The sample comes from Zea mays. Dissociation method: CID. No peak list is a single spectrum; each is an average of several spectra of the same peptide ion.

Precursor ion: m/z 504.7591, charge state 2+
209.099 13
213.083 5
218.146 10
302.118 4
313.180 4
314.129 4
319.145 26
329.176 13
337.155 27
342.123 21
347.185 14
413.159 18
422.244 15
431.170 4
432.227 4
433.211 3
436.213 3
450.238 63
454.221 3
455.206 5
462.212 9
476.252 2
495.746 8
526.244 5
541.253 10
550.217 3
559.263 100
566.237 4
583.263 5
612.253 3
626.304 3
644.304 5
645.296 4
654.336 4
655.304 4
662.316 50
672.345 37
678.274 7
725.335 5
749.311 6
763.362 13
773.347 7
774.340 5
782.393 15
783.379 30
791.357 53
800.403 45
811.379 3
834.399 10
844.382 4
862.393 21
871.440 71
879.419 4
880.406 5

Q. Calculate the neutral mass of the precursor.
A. In daltons, 1007.504, from (m/z − 1.00728) × 2.

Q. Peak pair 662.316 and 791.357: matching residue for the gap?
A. Between the peaks lies a gap of 129.041, matching glutamate (E), for which the residue mass is 129.043.

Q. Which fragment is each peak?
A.
  218.15 y2 +AK
  347.19 y3 +E
  462.21 y4 +D
  559.26 y5 +P
  672.35 y6 +L
  800.40 y7 +Q
  871.44 y8 +A
  209.10 b2 +HA
  337.16 b3 +Q
  450.24 b4 +L
  662.32 b6 +PD
  791.36 b7 +E
  862.39 b8 +A
  329.18 y3-H2O
  541.25 y5-H2O
  654.34 y6-H2O
  782.39 y7-H2O
  783.38 y7-NH3
  319.15 b3-H2O
  432.23 b4-H2O
  433.21 b4-NH3
  644.30 b6-H2O
  645.30 b6-NH3
  773.35 b7-H2O
  844.38 b8-H2O
  422.24 a4
  763.36 a7
  834.40 a8
  495.75 prec-H2O++
  213.08 int. PD
  313.18 int. AQL
  342.12 int. PDE
  413.16 int. PDEA
  454.22 int. QLPD
  455.21 int. LPDE
  774.34 b7-H2O M+1

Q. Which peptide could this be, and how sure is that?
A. HAQLPDEAK
Match probability: 99%

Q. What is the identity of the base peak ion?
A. m/z 559.263 = y5; the last 5 residues (PDEAK), charge 1+.

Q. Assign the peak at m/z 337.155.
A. The signal at m/z 337.155 is annotated b3: the first 3 residues (HAQ), charge 1+.

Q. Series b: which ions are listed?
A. b2, b3, b4, b6, b7 and b8.